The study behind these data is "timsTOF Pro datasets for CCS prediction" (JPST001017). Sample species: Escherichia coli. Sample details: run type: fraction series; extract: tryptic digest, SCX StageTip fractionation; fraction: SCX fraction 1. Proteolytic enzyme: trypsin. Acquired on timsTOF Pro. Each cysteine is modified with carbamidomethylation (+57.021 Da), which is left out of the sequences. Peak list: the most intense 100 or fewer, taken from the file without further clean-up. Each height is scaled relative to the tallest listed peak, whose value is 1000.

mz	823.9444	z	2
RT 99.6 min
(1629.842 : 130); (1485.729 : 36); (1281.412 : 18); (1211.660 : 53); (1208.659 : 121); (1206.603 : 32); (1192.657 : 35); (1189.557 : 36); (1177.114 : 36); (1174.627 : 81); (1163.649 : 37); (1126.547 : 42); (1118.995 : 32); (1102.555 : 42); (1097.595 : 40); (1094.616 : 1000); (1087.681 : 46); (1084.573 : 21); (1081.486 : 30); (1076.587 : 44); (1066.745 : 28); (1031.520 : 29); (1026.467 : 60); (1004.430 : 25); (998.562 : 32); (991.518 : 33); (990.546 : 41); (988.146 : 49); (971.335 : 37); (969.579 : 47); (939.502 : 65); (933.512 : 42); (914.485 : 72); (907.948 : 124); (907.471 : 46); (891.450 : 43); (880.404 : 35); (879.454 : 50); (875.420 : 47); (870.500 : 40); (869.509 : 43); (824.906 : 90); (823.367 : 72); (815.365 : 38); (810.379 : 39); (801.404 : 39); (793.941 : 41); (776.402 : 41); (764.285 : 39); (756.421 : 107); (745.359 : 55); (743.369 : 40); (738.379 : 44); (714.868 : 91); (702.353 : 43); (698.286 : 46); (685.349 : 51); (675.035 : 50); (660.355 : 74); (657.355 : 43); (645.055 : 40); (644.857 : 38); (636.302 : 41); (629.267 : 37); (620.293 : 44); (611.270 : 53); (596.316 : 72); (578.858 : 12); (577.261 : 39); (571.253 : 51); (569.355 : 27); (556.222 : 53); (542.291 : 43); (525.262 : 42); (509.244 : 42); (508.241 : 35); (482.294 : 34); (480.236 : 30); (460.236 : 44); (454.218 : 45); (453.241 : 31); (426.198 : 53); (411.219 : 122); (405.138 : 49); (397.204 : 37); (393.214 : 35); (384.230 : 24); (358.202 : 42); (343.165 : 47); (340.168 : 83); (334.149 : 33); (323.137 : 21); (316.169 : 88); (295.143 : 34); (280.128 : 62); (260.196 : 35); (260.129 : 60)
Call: [Gln->pyro-Glu]-QVDINPQIVFSYIK
Estimated confidence: strong, 90%
Lower-ranked matches: none
Molecular formula: C78H119N17O22
Intensity explained: 27%
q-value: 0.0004
Source protein: Uncharacterized protein YddB (yddB, P31827)
Marked peaks:
* 260.196 = y2 +IK
* 657.355 = y5 +FSY
* 756.421 = y6 +V
* 869.509 = y7 +I
* 1094.616 = y9 +PQ
* 1208.659 = y10 +N
* 891.450 = b8
* 596.316 = y10-17(2+)
* 1206.603 = b11-18
* 453.241 = INPQ internal